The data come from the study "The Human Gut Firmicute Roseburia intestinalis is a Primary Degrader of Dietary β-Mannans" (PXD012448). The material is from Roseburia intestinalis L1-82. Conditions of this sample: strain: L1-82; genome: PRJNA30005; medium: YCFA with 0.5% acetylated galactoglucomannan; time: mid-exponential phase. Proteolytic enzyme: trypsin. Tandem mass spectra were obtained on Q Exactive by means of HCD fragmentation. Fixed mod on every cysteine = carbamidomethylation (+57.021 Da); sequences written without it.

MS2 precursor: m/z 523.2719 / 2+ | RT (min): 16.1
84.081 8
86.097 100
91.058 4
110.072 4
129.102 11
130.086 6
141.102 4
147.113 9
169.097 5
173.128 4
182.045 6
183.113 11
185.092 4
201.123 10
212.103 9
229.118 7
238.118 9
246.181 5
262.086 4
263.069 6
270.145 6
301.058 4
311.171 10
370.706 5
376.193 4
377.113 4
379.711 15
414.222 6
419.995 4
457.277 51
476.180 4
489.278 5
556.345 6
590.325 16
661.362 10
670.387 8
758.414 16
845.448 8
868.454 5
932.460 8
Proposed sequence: IDM(ox)NVPNVK 0.99
Calculated mass: 1044.5274 Da; Error: +1.8 ppm; Matched intensity: 63%; Bond coverage: 6 of 8; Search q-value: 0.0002; Precursor neutral mass: 1044.529 Da; Order not shown by the fragments: I1-D2, P6-N7
Fragment annotation: 86.10 imm L/I, 457.28 y4, 129.10 y1-H2O, 311.17 internal NVP, 201.12 a2, 212.10 internal PN, 147.11 y1, 670.39 y6, 84.08 imm K-NH3, 229.12 b2, 263.07 internal DM(ox), 130.09 y1-NH3, 556.35 y5, 868.45 y8-CH4SO, 246.18 y2, 262.09 internal M(ox)N, 476.18 internal DM(ox)NV, 377.11 internal DM(ox)N